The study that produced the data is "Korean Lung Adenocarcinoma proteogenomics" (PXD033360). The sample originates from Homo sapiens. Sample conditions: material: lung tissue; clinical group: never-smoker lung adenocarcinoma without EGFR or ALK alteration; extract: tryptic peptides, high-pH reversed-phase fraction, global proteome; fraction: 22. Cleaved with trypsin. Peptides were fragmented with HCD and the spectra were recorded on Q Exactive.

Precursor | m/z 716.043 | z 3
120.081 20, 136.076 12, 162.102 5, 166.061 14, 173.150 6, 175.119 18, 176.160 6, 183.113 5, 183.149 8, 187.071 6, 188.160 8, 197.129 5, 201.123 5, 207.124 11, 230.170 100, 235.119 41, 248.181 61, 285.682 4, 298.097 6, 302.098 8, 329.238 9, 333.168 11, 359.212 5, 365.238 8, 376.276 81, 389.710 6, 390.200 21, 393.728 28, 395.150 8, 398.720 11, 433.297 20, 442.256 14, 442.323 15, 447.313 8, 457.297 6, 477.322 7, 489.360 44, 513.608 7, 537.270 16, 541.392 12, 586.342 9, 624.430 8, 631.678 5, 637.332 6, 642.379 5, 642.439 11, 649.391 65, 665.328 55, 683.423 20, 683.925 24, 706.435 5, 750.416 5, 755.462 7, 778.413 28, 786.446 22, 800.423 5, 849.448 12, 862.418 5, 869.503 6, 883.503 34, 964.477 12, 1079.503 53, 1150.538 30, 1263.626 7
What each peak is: 230.17 (tag ion), 376.28 (y1), 649.39 (y3), 665.33 (b3), 1079.50 (b7), 489.36 (y2), 235.12 (PH internal), 883.50 (y5), 1150.54 (b8), 393.73 (y4(2+)), 778.41 (b4), 786.45 (y4), 390.20 (b1), 120.08 (F immonium), 537.27 (b2), 442.26 (y5(2+)), 849.45 (b5), 964.48 (b6), 207.12 (PH-28 internal), 302.10 (ADD internal), 395.15 (PHC[Carbamidomethyl] internal), 1263.63 (b9), 298.10 (HC[Carbamidomethyl] internal), 637.33 (a3), 187.07 (AD internal), 750.42 (a4)
Peptide: [TMT6plex]-C[Carbamidomethyl]FQLADDALPHC[Carbamidomethyl]IK[TMT6plex]
How sure: 99%
Competing matches: none close
PTMs: a TMT 6/10/11-plex tag on the N-terminus, carbamidomethylation on C1, carbamidomethylation on C12 and a TMT 6/10/11-plex tag on K14 | Monoisotopic mass: 2145.1117 Da | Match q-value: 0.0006 | Taxon: Homo sapiens | Neutral mass: 2145.107 Da